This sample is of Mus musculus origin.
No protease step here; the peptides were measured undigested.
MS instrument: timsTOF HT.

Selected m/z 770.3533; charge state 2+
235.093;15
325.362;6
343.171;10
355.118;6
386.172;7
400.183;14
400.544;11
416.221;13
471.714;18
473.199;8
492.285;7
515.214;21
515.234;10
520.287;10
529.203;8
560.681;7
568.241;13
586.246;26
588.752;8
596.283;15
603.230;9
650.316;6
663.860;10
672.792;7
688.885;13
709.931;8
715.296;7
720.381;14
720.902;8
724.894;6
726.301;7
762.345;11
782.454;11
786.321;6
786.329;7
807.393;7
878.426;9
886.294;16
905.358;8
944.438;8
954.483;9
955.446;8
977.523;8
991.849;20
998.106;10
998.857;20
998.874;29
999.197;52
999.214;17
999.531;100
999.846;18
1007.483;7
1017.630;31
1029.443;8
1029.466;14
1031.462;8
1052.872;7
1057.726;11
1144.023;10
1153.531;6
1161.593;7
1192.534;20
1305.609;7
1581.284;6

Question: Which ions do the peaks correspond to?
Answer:
235.093 y2
400.183 int(QAEA)
471.714 b8++
515.214 b4
515.234 b9++
520.287 int(RSYL)
568.241 b5-H2O
586.246 b5
715.296 b6
786.329 b7
807.393 y7-H2O
1007.483 y9-H2O
1029.466 b9
1153.531 y10
1192.534 b10
1305.609 b11

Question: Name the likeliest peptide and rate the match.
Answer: (+42.01)-TDQQAEARSYLSE 0.99

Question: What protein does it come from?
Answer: Troponin C, skeletal muscle (Tnnc2, P20801), residues 2 to 14.

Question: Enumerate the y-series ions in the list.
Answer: y2 and y10.